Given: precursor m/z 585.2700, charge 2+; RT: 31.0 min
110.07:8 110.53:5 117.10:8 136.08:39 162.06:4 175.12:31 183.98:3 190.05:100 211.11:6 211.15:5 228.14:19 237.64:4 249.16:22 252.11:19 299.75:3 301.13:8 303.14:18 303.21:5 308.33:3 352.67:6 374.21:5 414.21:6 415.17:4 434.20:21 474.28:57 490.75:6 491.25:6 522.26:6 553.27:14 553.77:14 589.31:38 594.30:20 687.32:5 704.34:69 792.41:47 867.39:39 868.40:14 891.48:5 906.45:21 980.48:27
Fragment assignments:
175.12,y1
303.21,y2
474.28,y4
237.64,y4^2+
589.31,y5
704.34,y6
352.67,y6^2+
867.39,y7
434.20,y7^2+
980.48,y8
490.75,y8^2+
190.05,b1
303.14,b2
687.32,y6-NH3
162.06,a1
553.27,precursor-CH4SO^2+
136.08,imm(Y)
491.25,y8^2+ 13C
553.77,precursor-CH4SO^2+ 13C
Proposed sequence: (ac)-M(ox)LYDDGNKR
Probability correct: 99%
Molecular formula: C48H76N14O18S
Explained intensity: 68%
From protein: Vasodilator-stimulated phosphoprotein (VASP, P50552)
Protein positions: 14-22

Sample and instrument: In terms of species, the sample is from Homo sapiens. Fragment ions were generated by HCD.